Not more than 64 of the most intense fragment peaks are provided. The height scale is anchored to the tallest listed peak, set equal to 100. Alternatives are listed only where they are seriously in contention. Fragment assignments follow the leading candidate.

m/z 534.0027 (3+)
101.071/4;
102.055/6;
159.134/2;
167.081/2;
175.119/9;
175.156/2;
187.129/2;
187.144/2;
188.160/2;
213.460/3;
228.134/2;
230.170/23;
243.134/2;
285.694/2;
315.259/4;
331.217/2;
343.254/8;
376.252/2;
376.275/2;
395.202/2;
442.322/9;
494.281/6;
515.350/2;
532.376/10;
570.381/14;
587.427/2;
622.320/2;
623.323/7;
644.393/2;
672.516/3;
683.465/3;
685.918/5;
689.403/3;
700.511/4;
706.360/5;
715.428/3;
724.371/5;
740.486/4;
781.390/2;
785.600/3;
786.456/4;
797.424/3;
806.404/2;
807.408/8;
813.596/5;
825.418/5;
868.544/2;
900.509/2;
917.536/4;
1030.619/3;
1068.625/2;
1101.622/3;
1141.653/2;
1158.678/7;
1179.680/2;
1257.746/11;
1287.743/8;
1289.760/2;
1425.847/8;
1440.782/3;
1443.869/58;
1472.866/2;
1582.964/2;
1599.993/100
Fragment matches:
y1 +R 175.119
y2 +K(+229.16) 532.376
y6 917.536
y7 +L 1030.619
y8 +Q 1158.678
y9 +V 1257.746
b1 +(+229.16)-L 343.254
b2 +V 442.322
b3 +Q 570.381
b4 +L 683.465
b5 +G 740.486
b6 +Q 868.544
b8 +AE 1068.625
y2-NH3 515.350
y3-NH3 644.393
y4-NH3 715.428
y6-NH3 900.509
y8-NH3 1141.653
a1 315.259
prec 1599.993
immonium Q 101.071
immonium E 102.055
whole tag 230.170
Peptide call: (+229.16)-LVQLGQAEK(+229.16)R
P(correct): 99%
Mods: a TMT 6/10/11-plex tag on the N-terminus and a TMT 6/10/11-plex tag on K9 | Molecular formula: C65[13C]8H128N18[15N]2O19 | Precursor mass error: -0.7 ppm | Bond coverage: 8 of 9 | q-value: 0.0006 | Taxon: Homo sapiens | Measured neutral mass: 1598.986 Da

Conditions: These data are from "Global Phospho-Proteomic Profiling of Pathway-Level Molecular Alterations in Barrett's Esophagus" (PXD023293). Sample species: Homo sapiens. Experimental condition: material: esophageal biopsy; multiplexed: Barrett's esophagus, paired adjacent normal and non-Barrett's control biopsies. Protease: trypsin. Data acquired on Q Exactive HF-X. Fragments with a clear isotope pattern were recalculated as singly charged ions.